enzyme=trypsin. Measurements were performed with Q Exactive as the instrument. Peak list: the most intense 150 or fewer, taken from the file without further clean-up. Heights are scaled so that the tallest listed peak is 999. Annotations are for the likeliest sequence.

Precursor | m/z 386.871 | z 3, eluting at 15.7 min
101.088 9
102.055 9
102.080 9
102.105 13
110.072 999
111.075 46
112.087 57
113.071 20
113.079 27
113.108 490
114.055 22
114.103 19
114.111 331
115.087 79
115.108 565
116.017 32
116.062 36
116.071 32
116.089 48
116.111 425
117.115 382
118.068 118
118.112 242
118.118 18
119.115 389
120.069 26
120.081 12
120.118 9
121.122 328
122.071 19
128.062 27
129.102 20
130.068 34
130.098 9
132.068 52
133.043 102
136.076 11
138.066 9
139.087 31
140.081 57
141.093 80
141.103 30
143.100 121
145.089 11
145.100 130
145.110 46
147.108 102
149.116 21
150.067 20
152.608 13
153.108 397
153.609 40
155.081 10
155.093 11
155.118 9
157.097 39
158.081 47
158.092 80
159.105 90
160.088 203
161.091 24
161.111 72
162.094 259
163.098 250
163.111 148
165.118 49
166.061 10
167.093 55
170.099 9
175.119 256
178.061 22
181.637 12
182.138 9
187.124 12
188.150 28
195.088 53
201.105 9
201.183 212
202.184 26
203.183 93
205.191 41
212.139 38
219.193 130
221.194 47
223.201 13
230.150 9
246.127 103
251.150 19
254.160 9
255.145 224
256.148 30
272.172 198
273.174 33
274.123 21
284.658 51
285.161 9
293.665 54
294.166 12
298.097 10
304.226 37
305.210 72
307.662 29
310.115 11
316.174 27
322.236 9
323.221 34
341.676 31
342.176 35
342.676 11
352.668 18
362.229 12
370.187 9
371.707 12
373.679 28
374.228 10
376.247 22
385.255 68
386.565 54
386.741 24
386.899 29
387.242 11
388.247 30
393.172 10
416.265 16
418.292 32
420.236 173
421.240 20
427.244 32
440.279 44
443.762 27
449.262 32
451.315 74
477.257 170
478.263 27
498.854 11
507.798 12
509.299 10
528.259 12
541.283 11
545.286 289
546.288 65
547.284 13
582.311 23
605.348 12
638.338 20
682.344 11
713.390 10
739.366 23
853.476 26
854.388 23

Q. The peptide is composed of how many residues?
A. The peptide is 7 residues long.

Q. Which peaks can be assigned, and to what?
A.
- y1, 175.119
- y2, 272.172
- y3, 385.255
- y4, 545.286
- y5, 682.344
- y5^2, 341.676
- y6, 739.366
- y6^2, 370.187
- b1, 420.236
- b2, 477.257
- b3^2, 307.662
- y1-NH3, 158.092
- y2-H2O, 254.160
- y2-NH3, 255.145
- y4-NH3, 528.259
- a2, 449.262
- imm H, 110.072
- imm R-NH3, 112.087
- imm C(cam), 133.043
- reporter, 113.108
- reporter, 114.103
- reporter, 114.111
- reporter, 115.108
- reporter, 116.111
- reporter, 117.115
- reporter, 118.112
- reporter, 118.118
- reporter, 119.115
- reporter, 120.118
- reporter, 121.122
- imm H+i, 111.075
- y2-NH3+i, 256.148
- y2+i, 273.174
- b1+i, 421.240
- b2+i, 478.263
- y4+i, 546.288

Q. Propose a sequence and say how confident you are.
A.
- [iTRAQ8plex]-N[Deamidated]GHC[Carbamidomethyl]IPR, very strong, 99%

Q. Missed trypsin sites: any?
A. None.

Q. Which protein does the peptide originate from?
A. Basement membrane-specific heparan sulfate proteoglycan core protein (HSPG2, P98160), residues 294 to 300.